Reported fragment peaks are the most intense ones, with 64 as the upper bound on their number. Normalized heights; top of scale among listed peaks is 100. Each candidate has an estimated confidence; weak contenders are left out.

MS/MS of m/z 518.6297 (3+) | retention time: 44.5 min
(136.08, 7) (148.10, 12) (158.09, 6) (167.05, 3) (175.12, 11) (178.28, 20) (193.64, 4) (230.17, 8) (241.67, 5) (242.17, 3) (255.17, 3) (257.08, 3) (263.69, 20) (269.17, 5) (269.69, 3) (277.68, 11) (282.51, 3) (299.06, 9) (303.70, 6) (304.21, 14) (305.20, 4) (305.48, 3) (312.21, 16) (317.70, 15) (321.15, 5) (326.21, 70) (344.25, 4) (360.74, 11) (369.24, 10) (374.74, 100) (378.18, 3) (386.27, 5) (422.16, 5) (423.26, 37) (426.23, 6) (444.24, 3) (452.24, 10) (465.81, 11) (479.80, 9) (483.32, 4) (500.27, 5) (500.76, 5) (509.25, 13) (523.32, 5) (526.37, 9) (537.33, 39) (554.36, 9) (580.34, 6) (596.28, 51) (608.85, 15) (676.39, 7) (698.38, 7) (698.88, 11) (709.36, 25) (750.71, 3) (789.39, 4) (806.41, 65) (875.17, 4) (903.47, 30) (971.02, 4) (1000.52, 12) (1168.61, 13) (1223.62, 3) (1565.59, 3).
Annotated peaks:
y1+ 175.12
y5+ 509.25
y6+ 596.28
y7+ 709.36
y8+ 806.41
y9+ 903.47
y9++ 452.24
y10+ 1000.52
y10++ 500.76
y12+ 1168.61
b1+ 386.27
b1++ 193.64
b2+ 483.32
b2++ 242.17
b3+ 554.36
b3++ 277.68
b4++ 326.21
b5++ 374.74
b6++ 423.26
b7++ 479.80
b8++ 523.32
b10++ 580.34
b11++ 608.85
y1-NH3+ 158.09
y2-NH3+ 321.15
y3-NH3+ 378.18
y8-NH3+ 789.39
b3-NH3+ 537.33
b3-NH3++ 269.17
b4-NH3++ 317.70
a3+ 526.37
imm Y 136.08
cleaved tag 230.17
Matches:
  [+229.1629]-RPAPPPISGGGYR - very strong, 99%
Mods: a TMT 6/10/11-plex tag on the N-terminus
Formula: C67[13C]4H113N20[15N]O18
Calculated mass: 1552.8677 Da
Bond coverage: 11 of 12
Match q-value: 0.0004
Neutral mass: 1552.867 Da

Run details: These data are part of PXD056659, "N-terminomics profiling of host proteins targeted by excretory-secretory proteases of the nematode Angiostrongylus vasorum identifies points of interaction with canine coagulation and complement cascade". Species in the dataset: Canis lupus familiaris and Angiostrongylus vasorum. Experimental condition: material: plasma (citrate); health: healthy; tmt channels: Angiostrongylus vasorum ESP-treated and PBS control, 5 dogs each; extract: post-polymer N-terminal peptides (TAILS). The proteins underwent trypsin digestion. Acquisition: HCD on Orbitrap Fusion Lumos.